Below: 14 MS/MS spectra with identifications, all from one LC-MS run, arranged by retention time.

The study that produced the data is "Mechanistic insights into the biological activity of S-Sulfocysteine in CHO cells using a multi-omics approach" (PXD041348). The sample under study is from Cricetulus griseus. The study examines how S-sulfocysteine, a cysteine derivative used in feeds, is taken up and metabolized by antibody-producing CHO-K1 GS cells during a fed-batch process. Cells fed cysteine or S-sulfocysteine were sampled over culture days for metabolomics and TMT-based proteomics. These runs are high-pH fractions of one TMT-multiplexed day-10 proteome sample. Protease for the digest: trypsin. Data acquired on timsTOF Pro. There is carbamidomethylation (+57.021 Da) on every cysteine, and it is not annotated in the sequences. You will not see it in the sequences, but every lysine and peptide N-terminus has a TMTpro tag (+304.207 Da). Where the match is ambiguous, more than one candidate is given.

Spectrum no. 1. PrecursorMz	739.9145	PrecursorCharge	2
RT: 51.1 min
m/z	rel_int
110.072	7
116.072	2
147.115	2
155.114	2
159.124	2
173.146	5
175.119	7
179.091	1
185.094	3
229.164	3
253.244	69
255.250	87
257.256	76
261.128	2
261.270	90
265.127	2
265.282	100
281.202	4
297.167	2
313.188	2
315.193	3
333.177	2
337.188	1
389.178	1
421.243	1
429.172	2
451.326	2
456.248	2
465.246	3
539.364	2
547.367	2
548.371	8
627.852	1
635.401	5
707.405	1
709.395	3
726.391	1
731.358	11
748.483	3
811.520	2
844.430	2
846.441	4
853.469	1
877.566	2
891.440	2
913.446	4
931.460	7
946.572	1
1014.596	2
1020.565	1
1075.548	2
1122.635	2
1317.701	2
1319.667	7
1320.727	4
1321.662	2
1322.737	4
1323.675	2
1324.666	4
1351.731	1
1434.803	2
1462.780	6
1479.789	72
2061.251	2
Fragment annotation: 110.072 is Imm-H | 451.326 is y1+ | 465.246 is b1+ | 548.371 is y2+ | 635.401 is y3+ | 731.358 is b3+ | 748.483 is y4+ | 844.430 is b4+ | 913.446 is b5-H2O+ | 931.460 is b5+ | 1014.596 is y6+
Suggested sequence: CHELSPK (prob. 90%)
Mods: only the fixed ones
Protein match: Testin (Tes, A0A9J7KEE1)
Location: 198-204
Precursor neutral mass: 1477.814 Da

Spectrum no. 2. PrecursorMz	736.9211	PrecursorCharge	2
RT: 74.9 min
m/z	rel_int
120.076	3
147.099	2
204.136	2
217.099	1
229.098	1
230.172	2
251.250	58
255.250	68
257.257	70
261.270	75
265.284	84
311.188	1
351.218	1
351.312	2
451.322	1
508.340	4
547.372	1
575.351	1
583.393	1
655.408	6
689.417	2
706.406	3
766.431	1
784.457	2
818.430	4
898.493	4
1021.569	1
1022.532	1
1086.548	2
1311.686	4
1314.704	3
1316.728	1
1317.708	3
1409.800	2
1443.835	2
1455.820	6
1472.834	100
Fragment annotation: 451.322 is y1+ | 508.340 is y2+ | 575.351 is b4+ | 655.408 is y3+ | 766.431 is y4-H2O+ | 784.457 is y4+ | 818.430 is b6+ | 898.493 is y5+ | 1022.532 is b8+ | 1472.834 is parent+
Suggested sequence: GGGVNEFGK (prob. 90%)
Mods: only the fixed ones
Precursor neutral mass: 1471.828 Da

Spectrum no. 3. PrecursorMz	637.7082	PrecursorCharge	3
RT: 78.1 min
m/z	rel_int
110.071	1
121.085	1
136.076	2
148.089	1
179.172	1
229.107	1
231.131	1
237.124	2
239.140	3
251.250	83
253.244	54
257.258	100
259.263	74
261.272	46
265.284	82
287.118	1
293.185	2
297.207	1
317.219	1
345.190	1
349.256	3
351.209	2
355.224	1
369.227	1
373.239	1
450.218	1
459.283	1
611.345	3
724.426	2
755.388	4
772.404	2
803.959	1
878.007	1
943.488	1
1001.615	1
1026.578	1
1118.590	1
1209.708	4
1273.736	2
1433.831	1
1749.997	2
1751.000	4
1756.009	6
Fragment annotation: 136.076 is Imm-Y | 459.283 is b2-H2O+ | 611.345 is y2+ | 724.426 is y3+ | 755.388 is b4+
Suggested sequence: ATYDKLCK (prob. 90%)
Mods: only the fixed ones
Precursor neutral mass: 1910.103 Da

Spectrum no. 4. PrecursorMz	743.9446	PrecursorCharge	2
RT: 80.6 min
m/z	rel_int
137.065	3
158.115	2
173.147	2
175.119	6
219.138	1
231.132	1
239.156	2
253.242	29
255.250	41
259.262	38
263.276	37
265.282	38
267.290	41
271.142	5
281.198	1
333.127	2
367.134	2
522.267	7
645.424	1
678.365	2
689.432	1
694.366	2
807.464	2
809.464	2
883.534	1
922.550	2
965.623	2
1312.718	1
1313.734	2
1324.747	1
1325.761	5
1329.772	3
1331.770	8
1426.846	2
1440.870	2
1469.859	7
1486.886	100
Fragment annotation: 175.119 is y1+ | 522.267 is y4+ | 965.623 is b3+ | 1486.886 is parent+
Suggested sequence: IKDAFER (prob. 90%)
Mods: only the fixed ones
Precursor neutral mass: 1485.875 Da

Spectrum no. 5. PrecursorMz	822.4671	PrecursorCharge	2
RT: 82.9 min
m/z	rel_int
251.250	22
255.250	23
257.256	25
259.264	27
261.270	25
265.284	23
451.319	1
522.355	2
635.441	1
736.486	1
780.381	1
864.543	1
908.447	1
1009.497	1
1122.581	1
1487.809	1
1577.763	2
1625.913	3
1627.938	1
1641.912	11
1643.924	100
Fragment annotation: 451.319 is y1+ | 522.355 is y2+ | 635.441 is y3+ | 736.486 is y4+ | 780.381 is b5+ | 864.543 is y5+ | 908.447 is b6+ | 1009.497 is b7+ | 1122.581 is b8+ | 1643.924 is parent+
Suggested sequence: GSEMAQTLAK (prob. 90%)
Mods: only the fixed ones
Precursor neutral mass: 1642.920 Da

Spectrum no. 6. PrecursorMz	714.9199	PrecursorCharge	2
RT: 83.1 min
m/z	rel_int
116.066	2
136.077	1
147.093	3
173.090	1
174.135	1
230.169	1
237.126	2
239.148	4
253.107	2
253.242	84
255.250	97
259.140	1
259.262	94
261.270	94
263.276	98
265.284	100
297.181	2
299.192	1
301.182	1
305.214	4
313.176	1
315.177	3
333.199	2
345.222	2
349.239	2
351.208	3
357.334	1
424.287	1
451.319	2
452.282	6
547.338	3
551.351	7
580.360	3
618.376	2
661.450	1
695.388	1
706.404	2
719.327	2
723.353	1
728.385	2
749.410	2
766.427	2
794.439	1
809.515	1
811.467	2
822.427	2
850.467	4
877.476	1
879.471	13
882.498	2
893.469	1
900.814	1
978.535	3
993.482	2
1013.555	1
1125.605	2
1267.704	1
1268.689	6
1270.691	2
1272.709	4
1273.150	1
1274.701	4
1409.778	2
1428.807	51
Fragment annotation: 305.214 is whole tag | 451.319 is y1+ | 547.338 is b2+ | 618.376 is b3+ | 706.404 is parent-NH3++ | 749.410 is b4+ | 794.439 is y4-NH3+ | 811.467 is y4+ | 877.476 is b5+ | 882.498 is y5+ | 978.535 is b6+
Suggested sequence: LEAMQTK (prob. 90%)
Mods: only the fixed ones
Precursor neutral mass: 1427.825 Da

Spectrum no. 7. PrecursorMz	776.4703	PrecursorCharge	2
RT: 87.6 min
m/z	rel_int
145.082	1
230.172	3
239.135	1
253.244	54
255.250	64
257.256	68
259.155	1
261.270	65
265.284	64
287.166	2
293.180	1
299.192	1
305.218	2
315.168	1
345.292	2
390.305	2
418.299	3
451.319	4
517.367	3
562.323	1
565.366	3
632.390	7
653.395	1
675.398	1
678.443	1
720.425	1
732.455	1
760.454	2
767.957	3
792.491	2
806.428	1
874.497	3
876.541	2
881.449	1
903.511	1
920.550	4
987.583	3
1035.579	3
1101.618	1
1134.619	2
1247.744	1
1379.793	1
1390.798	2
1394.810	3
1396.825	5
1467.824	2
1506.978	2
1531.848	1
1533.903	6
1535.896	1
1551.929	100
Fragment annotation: 390.305 is a1+ | 418.299 is b1+ | 451.319 is y1+ | 517.367 is b2+ | 565.366 is y2+ | 632.390 is b3+ | 678.443 is y3+ | 732.455 is a4+ | 760.454 is b4+ | 767.957 is parent-NH3++ | 792.491 is y4+ | 874.497 is b5+ | 903.511 is y5-NH3+ | 920.550 is y5+ | 987.583 is b6+ | 1035.579 is y6+ | 1101.618 is b7+ | 1551.929 is parent+
Suggested sequence: LVDQNLNK (prob. 90%)
Mods: only the fixed ones
Precursor neutral mass: 1550.926 Da

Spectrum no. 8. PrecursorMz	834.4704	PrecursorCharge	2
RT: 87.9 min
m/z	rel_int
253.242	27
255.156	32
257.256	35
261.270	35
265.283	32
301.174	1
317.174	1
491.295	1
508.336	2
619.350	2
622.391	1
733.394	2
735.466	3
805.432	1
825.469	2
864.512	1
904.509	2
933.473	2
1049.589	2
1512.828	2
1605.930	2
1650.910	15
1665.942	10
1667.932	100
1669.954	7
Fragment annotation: 491.295 is b1+ | 508.336 is y2+ | 619.350 is b2+ | 622.391 is y3+ | 733.394 is b3+ | 735.466 is y4+ | 825.469 is parent-H2O++ | 864.512 is y5+ | 933.473 is b5+ | 1049.589 is y7+ | 1667.932 is parent+
Suggested sequence: WQNAELNGK (prob. 90%)
Mods: only the fixed ones
Precursor neutral mass: 1666.926 Da

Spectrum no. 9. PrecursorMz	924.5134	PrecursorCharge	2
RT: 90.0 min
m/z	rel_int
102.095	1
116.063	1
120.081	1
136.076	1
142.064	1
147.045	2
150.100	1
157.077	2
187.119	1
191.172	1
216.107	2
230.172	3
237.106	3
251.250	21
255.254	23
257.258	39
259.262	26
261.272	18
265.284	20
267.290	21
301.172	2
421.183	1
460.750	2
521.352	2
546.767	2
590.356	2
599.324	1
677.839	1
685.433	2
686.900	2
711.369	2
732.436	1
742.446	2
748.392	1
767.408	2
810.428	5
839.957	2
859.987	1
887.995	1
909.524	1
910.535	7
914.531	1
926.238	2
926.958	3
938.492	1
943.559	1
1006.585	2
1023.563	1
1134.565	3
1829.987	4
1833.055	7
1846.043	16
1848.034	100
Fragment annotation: 120.081 is Imm-F | 136.076 is Imm-Y | 685.433 is y3+ | 711.369 is b3+ | 742.446 is y4+ | 810.428 is b4+ | 910.535 is y6+ | 938.492 is b5+ | 1848.034 is parent+
Suggested sequence: YENVQPAGSFK (prob. 90%)
Mods: only the fixed ones
Precursor neutral mass: 1847.012 Da

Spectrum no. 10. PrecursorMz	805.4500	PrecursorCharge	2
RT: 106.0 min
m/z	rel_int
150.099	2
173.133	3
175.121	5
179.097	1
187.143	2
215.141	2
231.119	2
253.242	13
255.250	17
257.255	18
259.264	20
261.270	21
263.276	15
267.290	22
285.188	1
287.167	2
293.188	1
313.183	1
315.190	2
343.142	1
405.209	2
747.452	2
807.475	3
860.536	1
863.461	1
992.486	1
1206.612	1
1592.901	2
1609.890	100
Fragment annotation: 175.121 is y1+ | 747.452 is b4+ | 860.536 is b5+ | 992.486 is y9+ | 1206.612 is y11+ | 1609.890 is parent+
Suggested sequence: VTLELSNGSMVR (prob. 90%)
Mods: only the fixed ones
Protein match: Anaphase-promoting complex subunit 1 (Anapc1, A0A8C2N0R8)
Location: 595-606
Precursor neutral mass: 1608.885 Da

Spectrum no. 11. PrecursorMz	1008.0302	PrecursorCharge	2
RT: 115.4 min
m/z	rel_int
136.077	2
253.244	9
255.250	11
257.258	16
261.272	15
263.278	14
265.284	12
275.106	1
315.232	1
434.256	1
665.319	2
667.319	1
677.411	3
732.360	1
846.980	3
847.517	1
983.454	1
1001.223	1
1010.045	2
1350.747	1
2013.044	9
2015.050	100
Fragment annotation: 136.077 is Imm-Y | 434.256 is b1+ | 665.319 is b3+ | 677.411 is y3+ | 847.517 is y5+ | 1350.747 is y9+ | 2015.050 is parent+
Suggested sequence: ECAPGYWGLPEK (prob. 90%)
Mods: only the fixed ones
Precursor neutral mass: 2014.046 Da

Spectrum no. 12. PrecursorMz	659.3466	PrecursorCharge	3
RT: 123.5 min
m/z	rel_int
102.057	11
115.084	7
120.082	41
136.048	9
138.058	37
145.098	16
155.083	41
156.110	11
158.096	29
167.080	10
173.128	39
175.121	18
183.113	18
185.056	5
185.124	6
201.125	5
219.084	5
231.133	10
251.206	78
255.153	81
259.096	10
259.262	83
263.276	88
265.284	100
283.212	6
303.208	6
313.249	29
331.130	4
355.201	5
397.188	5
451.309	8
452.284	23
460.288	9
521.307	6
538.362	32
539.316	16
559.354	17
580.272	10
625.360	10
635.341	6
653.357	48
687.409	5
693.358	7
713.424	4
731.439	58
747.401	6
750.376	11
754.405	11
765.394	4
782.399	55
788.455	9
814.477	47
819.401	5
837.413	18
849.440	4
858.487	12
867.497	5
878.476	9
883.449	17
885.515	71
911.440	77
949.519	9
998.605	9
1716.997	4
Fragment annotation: 120.082 is Imm-F | 538.362 is y2+ | 580.272 is b2+ | 653.357 is parent-H2O+++ | 693.358 is b3+ | 747.401 is y11-H2O++ | 750.376 is b4+ | 819.401 is b5-H2O+ | 837.413 is b5+
Suggested sequence: CDLGSPEDFLSK (prob. 90%)
Mods: only the fixed ones
Protein match: ATP-dependent RNA helicase DHX29 (DHX29, A0A061IH80)
Location: 1024-1035
Precursor neutral mass: 1975.018 Da
Further peaks fit a co-eluting peptide: FSNEEIAM[+15.9949]ATVTALR (3+, m/z 658.35): 175.121 is y1+ | 460.288 is y4+ | 539.316 is b2+ | 559.354 is y5+ | 731.439 is y7+ | 782.399 is b4+ | 878.476 is y8+ | 911.440 is b5+ | 949.519 is y9+

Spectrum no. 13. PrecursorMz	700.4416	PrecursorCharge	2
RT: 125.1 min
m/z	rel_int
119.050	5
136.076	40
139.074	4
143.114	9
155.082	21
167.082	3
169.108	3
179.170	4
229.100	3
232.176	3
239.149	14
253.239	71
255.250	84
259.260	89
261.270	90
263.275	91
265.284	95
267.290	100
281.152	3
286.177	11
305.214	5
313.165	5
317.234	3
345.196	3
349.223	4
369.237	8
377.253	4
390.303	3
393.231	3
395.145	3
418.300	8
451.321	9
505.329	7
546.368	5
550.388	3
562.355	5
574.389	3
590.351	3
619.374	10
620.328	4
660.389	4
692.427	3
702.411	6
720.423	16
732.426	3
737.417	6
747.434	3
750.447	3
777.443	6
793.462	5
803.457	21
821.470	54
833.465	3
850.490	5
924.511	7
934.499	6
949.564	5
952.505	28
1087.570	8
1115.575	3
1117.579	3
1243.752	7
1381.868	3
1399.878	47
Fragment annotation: 305.214 is whole tag | 390.303 is a1+ | 418.300 is b1+ | 451.321 is y1+ | 550.388 is y2+ | 562.355 is a3+ | 590.351 is b3+ | 737.417 is b4+ | 850.490 is b5+ | 949.564 is b6+ | 1399.878 is parent+
Suggested sequence: IGDFIVK (prob. 90%)
Mods: only the fixed ones
Protein match: Sorbitol dehydrogenase (Sord, G3H0S4)
Location: 57-63
Precursor neutral mass: 1398.869 Da

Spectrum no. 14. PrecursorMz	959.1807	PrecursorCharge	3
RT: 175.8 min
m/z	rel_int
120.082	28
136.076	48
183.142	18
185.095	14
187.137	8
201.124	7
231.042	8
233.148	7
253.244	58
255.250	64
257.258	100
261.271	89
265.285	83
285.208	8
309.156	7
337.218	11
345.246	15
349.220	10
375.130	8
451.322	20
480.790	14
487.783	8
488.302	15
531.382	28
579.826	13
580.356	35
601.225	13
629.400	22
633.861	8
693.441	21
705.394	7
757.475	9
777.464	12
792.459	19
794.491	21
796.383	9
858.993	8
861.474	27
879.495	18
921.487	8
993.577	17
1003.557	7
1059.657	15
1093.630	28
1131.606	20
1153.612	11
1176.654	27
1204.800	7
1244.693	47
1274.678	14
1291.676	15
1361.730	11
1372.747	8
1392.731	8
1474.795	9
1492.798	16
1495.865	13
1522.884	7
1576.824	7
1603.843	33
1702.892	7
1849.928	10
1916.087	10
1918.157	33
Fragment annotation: 120.082 is Imm-F | 375.130 is MDQ internal | 451.322 is y1+ | 531.382 is b2+ | 580.356 is y2+ | 601.225 is PEMDQ internal | 693.441 is y3+ | 757.475 is b4+ | 777.464 is y4-NH3+ | 794.491 is y4+ | 1003.557 is b6+ | 1131.606 is b7+ | 1244.693 is b8+ | 1474.795 is b10-H2O+ | 1492.798 is b10+ | 1603.843 is b11-H2O+ | 1702.892 is b12-H2O+ | 1849.928 is b13+
Suggested sequence: LIPEMDQIFTEVEMTTLEK (prob. 99%)
Mods: only the fixed ones
Precursor neutral mass: 2874.520 Da